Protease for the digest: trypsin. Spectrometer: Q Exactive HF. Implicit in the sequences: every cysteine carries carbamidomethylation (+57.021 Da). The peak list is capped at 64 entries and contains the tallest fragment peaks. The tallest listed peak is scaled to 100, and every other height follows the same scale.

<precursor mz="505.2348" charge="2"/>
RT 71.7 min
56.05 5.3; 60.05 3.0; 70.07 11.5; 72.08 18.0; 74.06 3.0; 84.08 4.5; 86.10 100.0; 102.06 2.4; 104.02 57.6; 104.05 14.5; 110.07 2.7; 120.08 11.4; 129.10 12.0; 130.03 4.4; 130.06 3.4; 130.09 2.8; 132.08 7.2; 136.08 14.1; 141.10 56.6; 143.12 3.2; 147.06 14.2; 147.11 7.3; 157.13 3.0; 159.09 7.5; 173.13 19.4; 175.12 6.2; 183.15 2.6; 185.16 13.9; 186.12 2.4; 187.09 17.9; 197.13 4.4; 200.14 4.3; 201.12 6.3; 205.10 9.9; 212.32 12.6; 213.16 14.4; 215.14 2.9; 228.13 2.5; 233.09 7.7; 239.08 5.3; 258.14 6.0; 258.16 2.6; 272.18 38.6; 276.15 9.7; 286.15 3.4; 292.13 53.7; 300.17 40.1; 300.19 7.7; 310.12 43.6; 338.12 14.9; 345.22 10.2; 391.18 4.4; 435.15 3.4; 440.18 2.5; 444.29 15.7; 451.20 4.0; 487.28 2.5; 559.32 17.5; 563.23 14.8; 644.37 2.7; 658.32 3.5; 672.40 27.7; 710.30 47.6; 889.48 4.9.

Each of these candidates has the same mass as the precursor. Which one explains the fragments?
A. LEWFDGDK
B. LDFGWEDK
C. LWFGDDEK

The peptide is LWFGDDEK (C). Matching b and y ions: 1 for A, 2 for B and 6 for C.

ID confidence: 0.99
Interpreted peaks: 84.08 imm(K-17) | 86.10 imm(L/I) | 102.06 imm(E) | 120.08 imm(F) | 129.10 y1-18 | 130.09 y1-17 | 147.11 y1 | 159.09 imm(W) | 258.14 y2-18 | 272.18 a2 | 276.15 y2 | 300.17 b2 | 391.18 y3 | 435.15 int FGDD | 440.18 y7-17^2+ | 563.23 y5 | 710.30 y6